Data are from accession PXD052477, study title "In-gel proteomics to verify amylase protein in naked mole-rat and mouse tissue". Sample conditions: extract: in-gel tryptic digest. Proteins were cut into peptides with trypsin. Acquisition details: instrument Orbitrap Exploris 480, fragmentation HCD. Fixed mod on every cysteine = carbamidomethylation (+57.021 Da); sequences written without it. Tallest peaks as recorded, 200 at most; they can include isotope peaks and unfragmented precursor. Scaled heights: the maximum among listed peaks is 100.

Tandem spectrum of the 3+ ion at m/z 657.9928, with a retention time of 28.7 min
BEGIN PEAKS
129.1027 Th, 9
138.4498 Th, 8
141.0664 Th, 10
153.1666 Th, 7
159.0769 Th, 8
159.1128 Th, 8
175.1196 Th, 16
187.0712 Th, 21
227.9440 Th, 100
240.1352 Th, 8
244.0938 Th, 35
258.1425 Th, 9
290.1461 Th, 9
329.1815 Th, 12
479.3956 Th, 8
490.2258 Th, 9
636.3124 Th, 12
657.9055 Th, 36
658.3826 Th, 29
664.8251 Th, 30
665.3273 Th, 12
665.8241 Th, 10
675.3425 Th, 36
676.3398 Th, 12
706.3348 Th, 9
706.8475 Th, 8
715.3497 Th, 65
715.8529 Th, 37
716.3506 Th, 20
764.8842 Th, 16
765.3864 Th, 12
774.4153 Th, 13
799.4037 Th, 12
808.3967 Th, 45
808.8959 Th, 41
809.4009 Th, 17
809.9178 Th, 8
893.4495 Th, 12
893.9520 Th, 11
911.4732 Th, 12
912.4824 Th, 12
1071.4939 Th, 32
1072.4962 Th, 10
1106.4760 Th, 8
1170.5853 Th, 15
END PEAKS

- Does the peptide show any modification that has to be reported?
  No modification to report.

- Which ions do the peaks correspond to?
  {"175.12": "y1+", "290.15": "y2+", "490.23": "y4+", "675.34": "y6+", "774.42": "y7+", "911.47": "y8+", "1071.49": "y9+", "1170.59": "y10+", "636.31": "y11++", "664.83": "y12++", "715.35": "y13++", "764.88": "y14++", "808.40": "y15++", "893.45": "y17++", "187.07": "b2+", "244.09": "b3+", "706.33": "y13-H2O++", "799.40": "y15-H2O++", "159.08": "a2+", "329.18": "int. KAE", "665.33": "y12++ 13C", "665.82": "y12++ 13C2", "676.34": "y6+ 13C", "715.85": "y13++ 13C", "716.35": "y13++ 13C2", "765.39": "y14++ 13C", "808.90": "y15++ 13C", "809.40": "y15++ 13C2", "893.95": "y17++ 13C", "912.48": "y8+ 13C", "1072.50": "y9+ 13C"}

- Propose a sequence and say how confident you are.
  GEGLSVTGTVCHVGKAEDR, almost certain, 99%

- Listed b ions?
  b2 and b3.

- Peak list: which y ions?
  y1, y2, y4, y6, y7, y8, y9, y10, y11, y12, y13, y14, y15 and y17.

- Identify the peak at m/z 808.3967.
  At m/z 808.3967 the ion is y15++, which denotes the last 15 residues (SVTGTVCHVGKAEDR), charge 2+.

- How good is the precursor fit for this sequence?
  That is an error of +4.3 ppm, since the calculated m/z is 657.9899.